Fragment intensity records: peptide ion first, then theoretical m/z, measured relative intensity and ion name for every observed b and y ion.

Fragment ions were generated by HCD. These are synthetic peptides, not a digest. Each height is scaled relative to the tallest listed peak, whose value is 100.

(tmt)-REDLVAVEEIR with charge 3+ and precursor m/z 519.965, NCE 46
  m/z 175.119; i 27; ion y1
  m/z 193.639; i 9; ion b1 2+
  m/z 258.161; i 7; ion b2 2+
  m/z 288.203; i 33; ion y2
  m/z 315.674; i 100; ion b3 2+
  m/z 372.216; i 11; ion b4 2+
  m/z 386.271; i 3; ion b1
  m/z 417.246; i 8; ion y3
  m/z 421.750; i 9; ion b5 2+
  m/z 457.269; i 20; ion b6 2+
  m/z 506.803; i 6; ion b7 2+
  m/z 515.314; i 2; ion b2
  m/z 546.288; i 10; ion y4
  m/z 571.324; i 5; ion b8 2+
  m/z 630.341; i 19; ion b3
  m/z 645.357; i 8; ion y5
  m/z 716.394; i 20; ion y6
  m/z 743.425; i 8; ion b4
  m/z 815.462; i 7; ion y7
  m/z 842.493; i 7; ion b5
  m/z 913.530; i 11; ion b6
  m/z 928.546; i 8; ion y8
  m/z 1012.599; i 1; ion b7

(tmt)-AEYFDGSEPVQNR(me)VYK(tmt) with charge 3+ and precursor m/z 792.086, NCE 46
  m/z 301.207; i 63; ion b1
  m/z 376.276; i 42; ion y1
  m/z 430.250; i 100; ion b2
  m/z 461.787; i 2; ion y5 2+
  m/z 539.339; i 52; ion y2
  m/z 593.313; i 52; ion b3
  m/z 623.877; i 8; ion y8 2+
  m/z 638.407; i 23; ion y3
  m/z 740.382; i 15; ion b4
  m/z 760.425; i 4; ion y11 2+
  m/z 855.409; i 34; ion b5
  m/z 912.430; i 17; ion b6
  m/z 999.462; i 11; ion b7
  m/z 1050.626; i 1; ion y6
  m/z 1128.505; i 13; ion b8
  m/z 1225.557; i 1; ion b9
  m/z 1246.747; i 6; ion y8
  m/z 1324.626; i 2; ion b10
  m/z 1519.843; i 3; ion y11

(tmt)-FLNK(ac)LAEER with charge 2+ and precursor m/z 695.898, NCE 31
  m/z 175.119; i 76; ion y1
  m/z 304.162; i 100; ion y2
  m/z 377.239; i 34; ion b1
  m/z 387.739; i 28; ion b4 2+
  m/z 433.204; i 8; ion y3
  m/z 444.281; i 9; ion b5 2+
  m/z 479.800; i 7; ion b6 2+
  m/z 490.323; i 23; ion b2
  m/z 504.241; i 14; ion y4
  m/z 604.366; i 16; ion b3
  m/z 617.325; i 15; ion y5
  m/z 774.471; i 45; ion b4
  m/z 787.431; i 13; ion y6
  m/z 887.555; i 48; ion b5
  m/z 901.474; i 24; ion y7
  m/z 958.592; i 36; ion b6
  m/z 1014.558; i 39; ion y8
  m/z 1087.635; i 69; ion b7
  m/z 1216.677; i 34; ion b8

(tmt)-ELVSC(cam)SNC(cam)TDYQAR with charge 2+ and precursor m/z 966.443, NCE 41
  m/z 175.119; i 37; ion y1
  m/z 246.156; i 9; ion y2
  m/z 359.213; i 100; ion b1
  m/z 374.215; i 6; ion y3
  m/z 472.297; i 61; ion b2
  m/z 537.278; i 73; ion y4
  m/z 571.365; i 34; ion b3
  m/z 652.305; i 5; ion y5
  m/z 658.397; i 15; ion b4
  m/z 753.353; i 3; ion y6
  m/z 818.428; i 7; ion b5
  m/z 905.460; i 4; ion b6
  m/z 913.383; i 3; ion y7
  m/z 1019.503; i 4; ion b7
  m/z 1027.426; i 2; ion y8
  m/z 1114.458; i 3; ion y9
  m/z 1179.534; i 1; ion b8
  m/z 1274.489; i 2; ion y10
  m/z 1361.521; i 5; ion y11
  m/z 1395.608; i 2; ion b10
  m/z 1460.589; i 2; ion y12
  m/z 1573.673; i 2; ion y13

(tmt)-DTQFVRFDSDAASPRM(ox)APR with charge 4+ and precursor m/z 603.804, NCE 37
  m/z 175.119; i 32; ion y1
  m/z 272.172; i 16; ion y2
  m/z 343.209; i 21; ion y3
  m/z 345.197; i 26; ion b1
  m/z 446.245; i 11; ion b2
  m/z 486.756; i 32; ion y9 2+
  m/z 488.774; i 16; ion b6 2+
  m/z 574.303; i 42; ion b3
  m/z 619.822; i 42; ion b8 2+
  m/z 641.657; i 11; ion b15 3+
  m/z 720.852; i 100; ion b10 2+
  m/z 721.372; i 95; ion b4
  m/z 756.370; i 37; ion b11 2+
  m/z 791.889; i 16; ion b12 2+
  m/z 820.440; i 5; ion b5
  m/z 835.405; i 11; ion b13 2+

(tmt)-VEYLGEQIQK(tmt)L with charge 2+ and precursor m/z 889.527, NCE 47
  m/z 329.239; i 55; ion b1
  m/z 458.281; i 100; ion b2
  m/z 489.360; i 16; ion y2
  m/z 617.418; i 11; ion y3
  m/z 621.345; i 39; ion b3
  m/z 730.502; i 3; ion y4
  m/z 734.429; i 16; ion b4
  m/z 791.450; i 13; ion b5
  m/z 858.561; i 2; ion y5
  m/z 920.493; i 14; ion b6
  m/z 1044.625; i 2; ion y7
  m/z 1048.551; i 7; ion b7

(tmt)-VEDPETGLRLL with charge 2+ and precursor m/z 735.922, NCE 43
  m/z 132.102; i 1; ion y1
  m/z 245.186; i 5; ion y2
  m/z 329.239; i 24; ion b1
  m/z 401.287; i 5; ion y3
  m/z 458.281; i 25; ion b2
  m/z 514.371; i 2; ion y4
  m/z 571.393; i 5; ion y5
  m/z 573.308; i 100; ion b3
  m/z 613.833; i 4; ion b9 2+
  m/z 670.361; i 4; ion b4
  m/z 672.440; i 16; ion y6
  m/z 799.404; i 11; ion b5
  m/z 898.536; i 86; ion y8
  m/z 957.473; i 9; ion b7
  m/z 1013.563; i 2; ion y9
  m/z 1070.557; i 2; ion b8
  m/z 1142.605; i 2; ion y10

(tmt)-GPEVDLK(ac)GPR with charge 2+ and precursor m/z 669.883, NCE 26
  m/z 175.119; i 5; ion y1
  m/z 272.172; i 3; ion y2
  m/z 287.192; i 26; ion b1
  m/z 329.193; i 7; ion y3
  m/z 499.299; i 4; ion y4
  m/z 513.287; i 16; ion b3
  m/z 526.790; i 2; ion y9 2+
  m/z 534.300; i 1; ion b8 2+
  m/z 612.383; i 100; ion y5
  m/z 727.382; i 82; ion b5
  m/z 826.478; i 9; ion y7
  m/z 840.466; i 6; ion b6
  m/z 1010.572; i 14; ion b7
  m/z 1052.573; i 12; ion y9
  m/z 1067.593; i 6; ion b8
  m/z 1164.646; i 2; ion b9

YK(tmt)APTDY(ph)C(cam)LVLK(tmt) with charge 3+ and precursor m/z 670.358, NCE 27
  m/z 376.276; i 55; ion y1
  m/z 395.737; i 1; ion b5 2+
  m/z 431.275; i 2; ion y5 2+
  m/z 453.250; i 3; ion b6 2+
  m/z 489.360; i 100; ion y2
  m/z 521.328; i 11; ion b2
  m/z 574.765; i 18; ion b7 2+
  m/z 588.428; i 61; ion y3
  m/z 592.366; i 24; ion b3
  m/z 654.780; i 48; ion b8 2+
  m/z 701.512; i 21; ion y4
  m/z 709.354; i 15; ion y9 2+
  m/z 711.322; i 35; ion b9 2+
  m/z 744.872; i 4; ion y10 2+
  m/z 760.857; i 24; ion b10 2+
  m/z 790.466; i 5; ion b5
  m/z 861.543; i 6; ion y5
  m/z 905.493; i 3; ion b6
  m/z 1148.523; i 2; ion b7